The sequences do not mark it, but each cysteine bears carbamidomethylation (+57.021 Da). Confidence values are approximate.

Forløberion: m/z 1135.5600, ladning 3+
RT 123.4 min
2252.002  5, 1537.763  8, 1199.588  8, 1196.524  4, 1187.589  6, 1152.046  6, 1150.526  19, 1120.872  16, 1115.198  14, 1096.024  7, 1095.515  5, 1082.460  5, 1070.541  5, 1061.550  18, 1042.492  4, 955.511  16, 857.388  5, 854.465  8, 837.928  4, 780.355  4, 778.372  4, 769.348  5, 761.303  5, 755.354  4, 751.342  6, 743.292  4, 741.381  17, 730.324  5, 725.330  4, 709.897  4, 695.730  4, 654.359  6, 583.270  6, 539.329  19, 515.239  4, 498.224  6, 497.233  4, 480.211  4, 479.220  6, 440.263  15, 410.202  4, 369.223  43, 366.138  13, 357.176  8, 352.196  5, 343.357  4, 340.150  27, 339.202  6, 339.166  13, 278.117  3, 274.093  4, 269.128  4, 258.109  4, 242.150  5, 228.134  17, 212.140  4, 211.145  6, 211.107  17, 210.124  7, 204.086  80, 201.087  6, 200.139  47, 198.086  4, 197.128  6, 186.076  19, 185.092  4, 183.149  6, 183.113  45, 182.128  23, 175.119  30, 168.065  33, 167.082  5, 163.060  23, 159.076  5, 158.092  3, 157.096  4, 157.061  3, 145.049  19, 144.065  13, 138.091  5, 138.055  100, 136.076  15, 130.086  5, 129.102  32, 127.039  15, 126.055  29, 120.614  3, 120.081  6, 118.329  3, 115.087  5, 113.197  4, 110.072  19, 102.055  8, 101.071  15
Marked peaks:
175.119,y1 +R
369.223,y3 +PP
440.263,y4 +A
539.329,y5 +V
654.359,y6 +D
741.381,y7 +S
854.465,y8 +L
955.511,y9 +T
1070.541,y10 +D
1199.588,y11 +E
1537.763,y14 +PLQ
228.134,b2 +QV
357.176,b3 +E
515.239,b5 +AS
158.092,y1-NH3
352.196,y3-NH3
210.124,b2-H2O
211.107,b2-NH3
339.166,b3-H2O
340.150,b3-NH3
410.202,b4-H2O
497.233,b5-H2O
498.224,b5-NH3
583.270,b12-NH3 2+
725.330,b15-H2O 2+
101.071,a1
200.139,a2
339.202,int. PLQ
102.055,imm E
110.072,imm H
Peptide: QVEASPSTSSAHTPSQIASPLQEDTLSDVAPPR with an M+1 precursor - 85%
Formula: C143H231N41O55 | Calculated mass: 3402.6539 Da | Matched intensity: 35% | Bonds covered: 14 of 32 | Species: Homo sapiens | Measured neutral mass: 3403.658 Da (M+1 peak) | Order not shown by the fragments: Q1-V2, A4-S5, P6-S19, P20-Q22

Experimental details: Sampled organism(s): Homo sapiens. The sample: material: primary fibroblasts; treatment: interleukin 1-beta; extract: cytoplasmic fraction; method: Q Exactive, data-dependent, label-free. Fragmentation = HCD.